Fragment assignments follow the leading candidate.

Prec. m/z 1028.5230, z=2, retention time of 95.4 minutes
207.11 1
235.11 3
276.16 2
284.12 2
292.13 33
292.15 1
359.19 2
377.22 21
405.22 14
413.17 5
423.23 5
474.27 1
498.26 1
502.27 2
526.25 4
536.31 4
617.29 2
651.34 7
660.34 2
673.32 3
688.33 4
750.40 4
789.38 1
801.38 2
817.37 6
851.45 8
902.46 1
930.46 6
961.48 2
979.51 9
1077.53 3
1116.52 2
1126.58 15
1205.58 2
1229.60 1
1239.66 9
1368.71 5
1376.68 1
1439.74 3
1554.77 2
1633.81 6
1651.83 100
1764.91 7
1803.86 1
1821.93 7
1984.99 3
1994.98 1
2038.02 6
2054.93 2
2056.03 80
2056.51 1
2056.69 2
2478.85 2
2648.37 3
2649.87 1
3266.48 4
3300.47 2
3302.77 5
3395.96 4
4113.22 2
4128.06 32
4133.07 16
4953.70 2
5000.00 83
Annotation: y2 = 276.16; y3 = 423.23; y4 = 536.31; y5 = 651.34; y6 = 750.40; y7 = 851.45; y8 = 979.51; y9 = 1126.58; y10 = 1239.66; y11 = 1368.71; y12 = 1439.74; y13 = 1554.77; y14 = 1651.83; y15 = 1764.91; y16 = 1821.93; y17 = 1984.99; b2 = 235.11; b3 = 292.13; b4 = 405.22; b5 = 502.27; b6 = 617.29; b7 = 688.33; b8 = 817.37; b9 = 930.46; b10 = 1077.53; b11 = 1205.58; b15 = 1633.81; y16-H2O++ = 902.46; a2 = 207.11; a4 = 377.22; a5 = 474.27; a7 = 660.34; a8 = 789.38; parent = 2056.03; int(PDA) = 284.12; int(PDAE) = 413.17; int(PDAEL) = 526.25; int(PDAELF) = 673.32
Peptide candidates:
1. AYGLPDAELFQTVDLFEK: very strong, 99%
Modifications: none; Formula: C96H142N20O30; Calculated monoisotopic mass: 2055.0201 Da; Precursor mass error: +5.5 ppm; Explained intensity: 68%; Bonds covered: 16 of 17; Observed mass: 2055.031 Da; Residues whose order the peaks leave open: E17-K18

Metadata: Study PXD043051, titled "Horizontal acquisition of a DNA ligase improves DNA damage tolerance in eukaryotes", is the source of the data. The biological source of the sample is Adineta vaga. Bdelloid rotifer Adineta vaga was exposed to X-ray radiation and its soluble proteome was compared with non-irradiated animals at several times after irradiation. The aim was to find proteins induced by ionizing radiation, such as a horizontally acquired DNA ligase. Sample conditions: material: whole animal soluble protein extract. Cleaved with trypsin. Data were collected on timsTOF Pro.